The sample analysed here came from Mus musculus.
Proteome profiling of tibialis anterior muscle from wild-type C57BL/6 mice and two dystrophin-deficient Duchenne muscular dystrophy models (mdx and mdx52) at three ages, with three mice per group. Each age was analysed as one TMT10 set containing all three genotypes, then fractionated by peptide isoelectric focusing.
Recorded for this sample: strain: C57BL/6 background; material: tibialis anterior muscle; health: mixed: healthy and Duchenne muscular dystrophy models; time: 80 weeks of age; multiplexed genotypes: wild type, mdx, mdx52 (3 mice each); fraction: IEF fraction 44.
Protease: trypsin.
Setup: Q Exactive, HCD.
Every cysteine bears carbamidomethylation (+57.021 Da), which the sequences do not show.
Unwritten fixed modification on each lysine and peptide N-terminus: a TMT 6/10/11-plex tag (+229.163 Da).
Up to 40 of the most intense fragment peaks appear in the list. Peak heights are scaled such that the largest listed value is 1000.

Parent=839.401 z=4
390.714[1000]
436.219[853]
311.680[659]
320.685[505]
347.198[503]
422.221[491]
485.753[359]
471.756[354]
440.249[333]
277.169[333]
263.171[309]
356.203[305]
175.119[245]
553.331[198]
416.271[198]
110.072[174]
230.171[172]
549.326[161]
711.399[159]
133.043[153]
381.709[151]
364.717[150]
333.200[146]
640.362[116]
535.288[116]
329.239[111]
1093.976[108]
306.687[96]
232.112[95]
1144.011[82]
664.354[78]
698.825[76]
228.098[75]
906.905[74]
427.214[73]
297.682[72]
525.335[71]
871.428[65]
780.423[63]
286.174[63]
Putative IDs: {"VSHSACVVVSGTESEAESSSGGELDDAFRR": "90%"}
PTMs: only the fixed ones
Formula: C134[13C]4H221N40[15N]O54S
Intensity explained: 63%
Protein's organism: Mus musculus
Peak assignments: 110.072 = imm H | 133.043 = imm C(cam) | 175.119 = y1 | 230.171 = cleaved tag | 277.169 = b3(2+) | 286.174 = int VVS | 311.680 = b4-18(2+) | 320.685 = b4(2+) | 329.239 = b1 | 347.198 = b5-18(2+) | 356.203 = b5(2+) | 416.271 = b2 | 427.214 = b6-18(2+) | 436.219 = b6(2+) | 485.753 = b7(2+) | 525.335 = a3 | 535.288 = b8(2+) | 549.326 = y4 | 553.331 = b3 | 640.362 = b4 | 664.354 = y5 | 698.825 = y13(2+) | 711.399 = b5 | 871.428 = b6 | 906.905 = y17(2+) | 1093.976 = y21(2+)